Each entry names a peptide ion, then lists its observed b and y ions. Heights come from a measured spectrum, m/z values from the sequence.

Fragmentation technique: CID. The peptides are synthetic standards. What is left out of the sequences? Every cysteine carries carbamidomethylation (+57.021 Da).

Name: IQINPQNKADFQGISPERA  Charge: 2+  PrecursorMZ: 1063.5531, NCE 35
355.234 [2] = b3+, 375.199 [1] = y3+, 469.277 [6] = b4+, 472.251 [18] = y4+, 504.285 [1] = b9++, 559.283 [43] = y5+, 560.275 [6] = y10++, 561.799 [1] = b10++, 566.330 [1] = b5+, 595.794 [1] = y11++
635.333 [1] = b11++, 659.841 [1] = y12++, 672.367 [6] = y6+, 694.388 [4] = b6+, 699.362 [2] = b12++, 716.863 [4] = y13++, 727.873 [1] = b13++, 729.389 [34] = y7+, 780.892 [1] = y14++, 808.431 [5] = b7+
827.931 [1] = b15++, 829.418 [82] = y15++, 857.448 [16] = y8+, 876.457 [1] = b16++, 886.440 [50] = y16++, 936.526 [8] = b8+, 940.979 [1] = b17++, 942.982 [51] = y17++, 1004.516 [100] = y9+, 1007.011 [6] = y18++
1007.563 [13] = b9+, 1019.029 [29] = b18++, 1119.543 [40] = y10+, 1122.590 [54] = b10+, 1190.580 [63] = y11+, 1269.659 [5] = b11+, 1318.675 [24] = y12+, 1397.717 [7] = b12+, 1432.718 [26] = y13+, 1454.739 [2] = b13+
1560.776 [5] = y14+, 1567.823 [15] = b14+, 1654.855 [8] = b15+, 1657.829 [58] = y15+, 1751.907 [1] = b16+, 1771.872 [11] = y16+, 1880.950 [3] = b17+, 1884.956 [4] = y17+

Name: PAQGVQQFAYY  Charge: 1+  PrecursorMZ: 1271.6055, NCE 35
354.177 [1] = b4+, 416.182 [1] = y3+, 453.246 [10] = b5+, 563.250 [4] = y4+, 581.304 [20] = b6+, 691.309 [6] = y5+, 709.363 [24] = b7+, 819.367 [7] = y6+, 856.431 [34] = b8+, 918.436 [1] = y7+
927.468 [55] = b9+, 975.457 [2] = y8+, 1090.532 [100] = b10+, 1103.516 [7] = y9+, 1174.553 [1] = y10+

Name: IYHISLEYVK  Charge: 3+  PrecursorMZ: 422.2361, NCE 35
147.113 [5] = y1+, 205.126 [2] = y3++, 207.610 [1] = b3++, 246.181 [2] = y2+, 264.152 [2] = b4++, 269.647 [1] = y4++, 277.155 [1] = b2+, 307.668 [9] = b5++, 326.189 [4] = y5++, 364.211 [3] = b6++
369.705 [4] = y6++, 409.245 [28] = y3+, 414.214 [24] = b3+, 428.732 [1] = b7++, 494.777 [11] = y8++, 510.263 [3] = b8++, 527.298 [4] = b4+, 538.287 [33] = y4+, 559.798 [1] = b9++, 576.308 [100] = y9++
614.330 [14] = b5+, 651.371 [18] = y5+, 727.414 [3] = b6+, 738.403 [13] = y6+, 851.487 [8] = y7+, 856.456 [2] = b7+, 988.546 [1] = y8+, 1019.520 [2] = b8+

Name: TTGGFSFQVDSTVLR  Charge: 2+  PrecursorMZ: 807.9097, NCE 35
260.124 [1] = b3+, 288.203 [14] = y2+, 317.146 [2] = b4+, 387.271 [12] = y3+, 395.227 [1] = y7++, 459.256 [2] = y8++, 464.214 [10] = b5+, 488.319 [10] = y4+, 551.246 [5] = b6+, 575.351 [32] = y5+
576.306 [6] = y10++, 649.841 [6] = y11++, 678.351 [7] = y12++, 690.378 [81] = y6+, 698.314 [11] = b7+, 706.862 [41] = y13++, 757.386 [9] = y14++, 789.446 [100] = y7+, 826.373 [8] = b8+, 917.505 [77] = y8+
925.441 [19] = b9+, 1040.468 [17] = b10+, 1064.573 [58] = y9+, 1127.500 [5] = b11+, 1151.605 [90] = y10+, 1228.548 [4] = b12+, 1298.674 [12] = y11+, 1327.616 [8] = b13+, 1355.695 [7] = y12+, 1412.717 [11] = y13+
1440.701 [6] = b14+, 1513.765 [1] = y14+

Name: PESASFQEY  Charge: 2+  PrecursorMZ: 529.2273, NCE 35
182.081 [37] = y1+, 227.103 [1] = b2+, 311.124 [17] = y2+, 314.135 [4] = b3+, 385.172 [10] = b4+, 439.182 [100] = y3+, 472.204 [23] = b5+, 586.251 [19] = y4+, 619.272 [80] = b6+, 673.283 [11] = y5+
744.320 [6] = y6+, 747.331 [48] = b7+, 831.352 [1] = y7+, 876.373 [82] = b8+, 960.395 [1] = y8+

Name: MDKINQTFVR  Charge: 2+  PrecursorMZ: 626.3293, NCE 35
247.075 [2] = b2+, 274.187 [4] = y2+, 301.652 [2] = b5++, 375.170 [12] = b3+, 382.706 [1] = y6++, 416.205 [1] = b7++, 421.256 [11] = y3+, 439.248 [2] = y7++, 488.254 [43] = b4+, 503.296 [82] = y8++
522.303 [25] = y4+, 539.273 [3] = b9++, 560.809 [24] = y9++, 602.297 [8] = b5+, 650.362 [13] = y5+, 730.355 [4] = b6+, 764.405 [100] = y6+, 831.403 [5] = b7+, 877.489 [59] = y7+, 978.471 [3] = b8+
1005.584 [4] = y8+, 1077.540 [7] = b9+, 1120.611 [3] = y9+

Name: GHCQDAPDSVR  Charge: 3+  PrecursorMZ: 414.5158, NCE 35
175.119 [1] = y1+, 178.063 [1] = b3++, 181.113 [1] = y3++, 195.088 [1] = b2+, 242.092 [1] = b4++, 274.187 [1] = y2+, 287.153 [100] = y5++, 299.606 [2] = b5++, 322.672 [4] = y6++, 335.124 [59] = b6++
355.118 [1] = b3+, 361.219 [5] = y3+, 383.650 [7] = b7++, 441.164 [1] = b8++, 444.215 [1] = y8++, 476.246 [10] = y4+, 483.177 [1] = b4+, 484.680 [1] = b9++, 524.230 [1] = y9++, 534.214 [1] = b10++
573.299 [73] = y5+, 598.204 [3] = b5+, 644.336 [1] = y6+, 669.241 [34] = b6+, 759.363 [1] = y7+, 887.422 [1] = y8+